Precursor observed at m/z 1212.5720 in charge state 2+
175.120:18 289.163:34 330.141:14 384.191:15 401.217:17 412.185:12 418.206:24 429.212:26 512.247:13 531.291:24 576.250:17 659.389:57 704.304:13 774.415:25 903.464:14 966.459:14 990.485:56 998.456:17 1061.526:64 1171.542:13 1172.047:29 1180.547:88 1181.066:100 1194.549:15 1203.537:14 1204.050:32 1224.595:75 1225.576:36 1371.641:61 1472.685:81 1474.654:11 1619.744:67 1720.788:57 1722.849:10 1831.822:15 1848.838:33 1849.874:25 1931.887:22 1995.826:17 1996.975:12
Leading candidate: AGSNVM[+15.9949]QTFTFYASEDKLENR
Confidence: confident, 99%
Alternative assignments: n/a
PTMs: oxidation on M6
Formula: C104H158N28O37S
Calculated monoisotopic mass: 2423.1063 Da
Error: +9.5 ppm
Cleavages seen: 17 of 20
Source protein: Betaine--homocysteine S-methyltransferase 1 (BHMT, Q93088)
Location: 66-86
Organism: Homo sapiens
Order not shown by the fragments: A1-N4
Peak assignments:
175.120	y1
289.163	y2
330.141	b4
401.217	a5
412.185	b5-NH3
418.206	y3
429.212	b5
512.247	b6-CH4SO
531.291	y4
576.250	b6
659.389	y5
704.304	b7
774.415	y6
903.464	y7
966.459	y16-CH4SO^2+
990.485	y8
998.456	y16^2+
1061.526	y9
1203.537	precursor-H2O^2+
1204.050	precursor-NH3^2+
1224.595	y10
1371.641	y11
1472.685	y12
1619.744	y13
1720.788	y14
1831.822	y15-NH3

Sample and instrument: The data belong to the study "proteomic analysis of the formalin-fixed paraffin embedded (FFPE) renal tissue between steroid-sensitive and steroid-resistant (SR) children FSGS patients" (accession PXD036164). organism=Homo sapiens. Experimental condition: material: kidney biopsy, formalin-fixed paraffin-embedded; clinical group: focal segmental glomerulosclerosis (children). Enzymatic digestion was performed using trypsin. Instrument = Q Exactive HF; fragmentation = HCD.